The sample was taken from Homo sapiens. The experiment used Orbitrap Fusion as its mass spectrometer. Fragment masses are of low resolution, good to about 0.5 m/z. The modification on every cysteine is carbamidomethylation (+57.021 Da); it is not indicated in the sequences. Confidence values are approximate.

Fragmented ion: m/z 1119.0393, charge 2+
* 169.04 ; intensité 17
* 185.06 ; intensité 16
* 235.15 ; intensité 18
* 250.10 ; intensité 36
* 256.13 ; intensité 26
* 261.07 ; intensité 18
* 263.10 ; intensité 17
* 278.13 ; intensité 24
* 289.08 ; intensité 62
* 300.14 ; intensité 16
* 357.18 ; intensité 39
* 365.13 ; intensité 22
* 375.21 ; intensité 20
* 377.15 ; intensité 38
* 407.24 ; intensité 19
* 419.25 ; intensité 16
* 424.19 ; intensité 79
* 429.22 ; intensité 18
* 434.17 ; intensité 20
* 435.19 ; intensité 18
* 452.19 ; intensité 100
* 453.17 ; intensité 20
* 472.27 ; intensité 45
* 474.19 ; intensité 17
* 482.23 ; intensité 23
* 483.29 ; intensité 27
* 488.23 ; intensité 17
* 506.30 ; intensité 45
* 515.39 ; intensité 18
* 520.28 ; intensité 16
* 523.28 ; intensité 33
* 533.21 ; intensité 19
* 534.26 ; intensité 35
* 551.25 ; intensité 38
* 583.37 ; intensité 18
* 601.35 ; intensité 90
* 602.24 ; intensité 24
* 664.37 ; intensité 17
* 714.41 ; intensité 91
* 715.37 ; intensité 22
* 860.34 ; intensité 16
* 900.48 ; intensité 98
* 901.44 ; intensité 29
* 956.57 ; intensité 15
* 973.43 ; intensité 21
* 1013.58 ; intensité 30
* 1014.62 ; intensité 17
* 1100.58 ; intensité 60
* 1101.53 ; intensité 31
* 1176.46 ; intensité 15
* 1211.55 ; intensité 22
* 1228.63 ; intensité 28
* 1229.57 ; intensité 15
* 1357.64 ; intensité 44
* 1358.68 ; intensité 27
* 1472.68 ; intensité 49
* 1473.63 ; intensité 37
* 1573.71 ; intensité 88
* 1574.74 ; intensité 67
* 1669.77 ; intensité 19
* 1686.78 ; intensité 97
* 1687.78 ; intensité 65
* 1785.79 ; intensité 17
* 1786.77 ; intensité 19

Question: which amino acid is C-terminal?
The residue is lysine (K).

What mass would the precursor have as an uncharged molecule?
With 1.00728 as the proton mass, (m/z − 1.00728) × 2 = 2236.064 Da.

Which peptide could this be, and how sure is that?
SSNYVLTDEQSLWIEDTTK[Label:13C(6)15N(2)]
Posterior probability: 0.99

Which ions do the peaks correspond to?
452.19 = b4; 900.48 = y7; 1686.78 = y14; 714.41 = y6; 601.35 = y5; 1573.71 = y13; 424.19 = a4; 1574.74 = y13 isotope; 1687.78 = y14 isotope; 289.08 = b3; 1100.58 = y9; 1472.68 = y12; 472.27 = y4; 1357.64 = y11; 357.18 = y3; 551.25 = b5; 1473.63 = y12 isotope; 534.26 = b5-NH3; 523.28 = a5; 1101.53 = y9 isotope; 1013.58 = y8; 901.44 = y7 isotope; 1228.63 = y10; 1358.68 = y11 isotope; 256.13 = y2; 602.24 = y5 isotope; 1211.55 = y10-NH3; 715.37 = y6 isotope; 453.17 = b4 isotope; 434.17 = b4-H2O; 1669.77 = y14-NH3; 1786.77 = y15 isotope; 533.21 = b5-H2O; 583.37 = y5-H2O; 261.07 = a3; 1785.79 = y15; 1014.62 = y8 isotope; 664.37 = b6; 1229.57 = y10 isotope

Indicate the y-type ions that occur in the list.
y2, y3, y4, y5, y6, y7, y8, y9, y10, y11, y12, y13, y14 and y15.

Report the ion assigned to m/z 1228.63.
The peak at m/z 1228.63 belongs to y10, i.e. the last 10 residues (QSLWIEDTTK), charge 1+.